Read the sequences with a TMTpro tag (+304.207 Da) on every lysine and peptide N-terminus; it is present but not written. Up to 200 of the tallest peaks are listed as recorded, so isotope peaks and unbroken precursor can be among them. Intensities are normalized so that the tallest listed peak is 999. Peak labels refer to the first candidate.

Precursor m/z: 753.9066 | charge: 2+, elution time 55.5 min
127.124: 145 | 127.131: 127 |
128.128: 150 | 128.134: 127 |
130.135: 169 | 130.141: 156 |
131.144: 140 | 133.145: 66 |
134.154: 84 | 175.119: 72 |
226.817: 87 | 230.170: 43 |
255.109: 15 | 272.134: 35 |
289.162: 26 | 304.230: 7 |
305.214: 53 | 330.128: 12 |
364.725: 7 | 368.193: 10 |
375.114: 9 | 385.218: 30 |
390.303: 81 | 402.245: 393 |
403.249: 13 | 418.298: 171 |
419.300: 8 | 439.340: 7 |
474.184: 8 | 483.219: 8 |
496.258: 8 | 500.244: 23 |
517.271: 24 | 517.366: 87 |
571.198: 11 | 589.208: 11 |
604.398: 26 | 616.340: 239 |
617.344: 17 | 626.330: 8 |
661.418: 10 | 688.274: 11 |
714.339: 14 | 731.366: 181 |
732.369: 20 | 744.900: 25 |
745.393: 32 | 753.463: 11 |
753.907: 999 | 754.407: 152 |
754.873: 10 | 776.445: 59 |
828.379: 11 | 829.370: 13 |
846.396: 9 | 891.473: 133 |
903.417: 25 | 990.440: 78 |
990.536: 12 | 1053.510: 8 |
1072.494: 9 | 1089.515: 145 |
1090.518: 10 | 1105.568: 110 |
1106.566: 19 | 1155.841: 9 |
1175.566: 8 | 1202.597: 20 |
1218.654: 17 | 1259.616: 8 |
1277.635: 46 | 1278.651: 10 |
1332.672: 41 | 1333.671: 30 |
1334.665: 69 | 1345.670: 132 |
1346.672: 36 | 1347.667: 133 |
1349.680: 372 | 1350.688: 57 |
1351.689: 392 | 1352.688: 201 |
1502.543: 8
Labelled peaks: 127.124 = reporter; 127.131 = reporter; 128.128 = reporter; 128.134 = reporter; 130.135 = reporter; 130.141 = reporter; 131.144 = reporter; 133.145 = reporter; 134.154 = reporter; 175.119 = y_1; 272.134 = y_2-NH3; 289.162 = y_2; 305.214 = intact tag; 330.128 = int. DDV; 375.114 = int. SGDD; 385.218 = y_3-NH3; 390.303 = a_1; 402.245 = y_3; 403.249 = y_3 M+1; 418.298 = b_1; 419.300 = b_1 M+1; 500.244 = y_4-NH3; 517.271 = y_4; 517.366 = b_2; 604.398 = b_3; 616.340 = y_5; 617.344 = y_5 M+1; 661.418 = b_4; 714.339 = y_6-NH3; 731.366 = y_6; 732.369 = y_6 M+1; 744.900 = prec-H2O 2+; 745.393 = prec-NH3 2+; 753.907 = prec 2+; 754.407 = prec 2+ M+1; 776.445 = b_5; 828.379 = y_7-H2O; 829.370 = y_7-NH3; 846.396 = y_7; 891.473 = b_6; 903.417 = y_8; 990.440 = y_9; 990.536 = b_7; 1072.494 = y_10-NH3; 1089.515 = y_10; 1090.518 = y_10 M+1; 1105.568 = b_8; 1106.566 = b_8 M+1; 1218.654 = b_9
Proposed peptides:
1) IVSGDDVDLNR - 99%
PTMs: only the fixed ones; Formula: C57[13C]7H108N16[15N]2O23; Calculated monoisotopic mass: 1505.8010 Da; Share of listed intensity explained: 71%; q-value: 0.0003; Residues whose order the peaks leave open: none

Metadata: Digestion: trypsin. Recorded on Orbitrap Fusion Lumos.